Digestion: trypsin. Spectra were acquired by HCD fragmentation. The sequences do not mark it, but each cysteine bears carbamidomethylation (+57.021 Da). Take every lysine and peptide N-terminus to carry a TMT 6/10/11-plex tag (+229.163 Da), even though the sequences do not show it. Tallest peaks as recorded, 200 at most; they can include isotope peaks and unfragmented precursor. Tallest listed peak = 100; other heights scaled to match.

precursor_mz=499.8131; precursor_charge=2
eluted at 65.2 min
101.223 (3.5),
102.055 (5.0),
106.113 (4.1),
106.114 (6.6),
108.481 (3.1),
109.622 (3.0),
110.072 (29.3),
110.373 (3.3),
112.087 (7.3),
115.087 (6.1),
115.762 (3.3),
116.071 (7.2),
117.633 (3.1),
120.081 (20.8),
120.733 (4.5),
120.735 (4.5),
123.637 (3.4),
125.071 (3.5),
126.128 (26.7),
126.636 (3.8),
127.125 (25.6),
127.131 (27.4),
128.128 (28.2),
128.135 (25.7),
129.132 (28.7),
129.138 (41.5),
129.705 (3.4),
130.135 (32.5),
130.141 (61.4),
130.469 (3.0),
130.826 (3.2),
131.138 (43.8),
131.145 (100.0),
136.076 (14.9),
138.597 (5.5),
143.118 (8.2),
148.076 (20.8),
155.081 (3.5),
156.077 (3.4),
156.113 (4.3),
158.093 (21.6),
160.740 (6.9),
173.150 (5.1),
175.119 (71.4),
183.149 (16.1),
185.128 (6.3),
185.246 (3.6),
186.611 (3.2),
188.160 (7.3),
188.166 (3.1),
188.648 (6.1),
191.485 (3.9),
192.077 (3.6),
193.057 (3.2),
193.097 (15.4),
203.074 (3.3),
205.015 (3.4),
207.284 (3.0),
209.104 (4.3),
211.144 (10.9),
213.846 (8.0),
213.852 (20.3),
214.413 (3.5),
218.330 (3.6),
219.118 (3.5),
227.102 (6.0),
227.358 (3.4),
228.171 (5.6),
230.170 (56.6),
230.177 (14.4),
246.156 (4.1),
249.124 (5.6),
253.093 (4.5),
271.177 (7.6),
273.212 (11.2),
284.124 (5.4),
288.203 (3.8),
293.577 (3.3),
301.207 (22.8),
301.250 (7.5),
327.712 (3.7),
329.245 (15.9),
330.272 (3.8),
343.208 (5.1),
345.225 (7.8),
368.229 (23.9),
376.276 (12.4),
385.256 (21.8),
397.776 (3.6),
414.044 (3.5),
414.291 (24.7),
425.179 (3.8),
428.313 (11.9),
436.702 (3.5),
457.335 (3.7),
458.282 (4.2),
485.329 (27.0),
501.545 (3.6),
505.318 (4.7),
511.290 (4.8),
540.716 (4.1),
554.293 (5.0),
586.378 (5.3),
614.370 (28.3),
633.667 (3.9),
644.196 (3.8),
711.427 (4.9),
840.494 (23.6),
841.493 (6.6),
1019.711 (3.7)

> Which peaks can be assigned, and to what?
102.055 immonium E; 112.087 immonium R-17; 126.128 reporter ion; 127.125 reporter ion; 127.131 reporter ion; 128.128 reporter ion; 128.135 reporter ion; 129.132 reporter ion; 129.138 reporter ion; 130.135 reporter ion; 130.141 reporter ion; 131.138 reporter ion; 131.145 reporter ion; 158.093 y1-17; 175.119 y1; 230.170 whole tag; 271.177 y2-17; 273.212 a1; 288.203 y2; 301.207 b1; 368.229 y3-17; 385.256 y3; 414.291 b2; 457.335 a3; 485.329 b3; 586.378 a4; 614.370 b4; 711.427 b5

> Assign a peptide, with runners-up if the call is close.
ALAEPLR, 95%

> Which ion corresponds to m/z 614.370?
You are looking at b4 at m/z 614.370, which corresponds to the first 4 residues (ALAE), charge 1+.

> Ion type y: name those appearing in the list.
y1, y2 and y3.